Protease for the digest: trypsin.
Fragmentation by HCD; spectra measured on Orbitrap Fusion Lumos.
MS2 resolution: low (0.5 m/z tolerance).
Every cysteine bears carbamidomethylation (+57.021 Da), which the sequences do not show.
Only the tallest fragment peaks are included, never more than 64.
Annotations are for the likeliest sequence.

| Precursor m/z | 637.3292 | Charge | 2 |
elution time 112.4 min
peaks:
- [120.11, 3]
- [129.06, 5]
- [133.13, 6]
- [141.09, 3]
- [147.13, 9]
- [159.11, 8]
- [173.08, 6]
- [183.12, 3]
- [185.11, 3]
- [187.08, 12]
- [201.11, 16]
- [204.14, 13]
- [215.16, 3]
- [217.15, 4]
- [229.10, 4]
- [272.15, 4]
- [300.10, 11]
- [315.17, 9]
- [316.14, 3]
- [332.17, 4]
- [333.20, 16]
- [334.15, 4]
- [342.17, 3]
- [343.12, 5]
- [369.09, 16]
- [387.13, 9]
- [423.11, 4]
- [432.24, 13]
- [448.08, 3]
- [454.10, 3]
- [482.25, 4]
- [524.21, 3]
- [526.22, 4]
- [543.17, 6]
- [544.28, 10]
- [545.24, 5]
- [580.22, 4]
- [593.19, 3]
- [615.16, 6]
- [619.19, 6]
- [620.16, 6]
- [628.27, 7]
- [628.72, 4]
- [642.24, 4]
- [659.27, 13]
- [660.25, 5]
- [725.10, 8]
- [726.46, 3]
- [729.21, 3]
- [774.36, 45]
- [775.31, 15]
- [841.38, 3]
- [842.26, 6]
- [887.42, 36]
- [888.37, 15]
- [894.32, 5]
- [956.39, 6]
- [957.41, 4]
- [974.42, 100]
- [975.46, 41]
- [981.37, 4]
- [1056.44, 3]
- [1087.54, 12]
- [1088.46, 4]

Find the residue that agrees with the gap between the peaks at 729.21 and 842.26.
The gap equals 113.05 and corresponds to leucine or isoleucine (L/I), which has a residue mass of 113.08.

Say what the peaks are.
129.06 [y1-H2O] | 147.13 [y1] | 159.11 [a2] | 187.08 [b2 or y2-NH3] | 204.14 [y2] | 272.15 [a3] | 300.10 [b3] | 315.17 [y3-H2O] | 333.20 [y3] | 369.09 [b4-H2O] | 387.13 [b4] | 432.24 [y4] | 482.25 [b5-H2O] | 544.28 [y10^2] | 545.24 [y5] | 615.16 [b6] | 628.27 [precursor-H2O^2] | 642.24 [y6-NH3] | 659.27 [y6] | 660.25 [y6+i] | 729.21 [b7] | 774.36 [y7] | 775.31 [y7+i] | 842.26 [b8] | 887.42 [y8] | 888.37 [y8+i] | 956.39 [y9-H2O] | 974.42 [y9] | 975.46 [y9+i] | 1087.54 [y10] | 1088.46 [y10+i]

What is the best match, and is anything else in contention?
1. ADISLDNLVEGK | 90%

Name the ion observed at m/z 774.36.
The peak at m/z 774.36 is y7: the last 7 residues (DNLVEGK), charge 1+.

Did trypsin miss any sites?
It has none.

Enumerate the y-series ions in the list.
y1, y2, y3, y4, y5, y6, y7, y8, y9 and y10.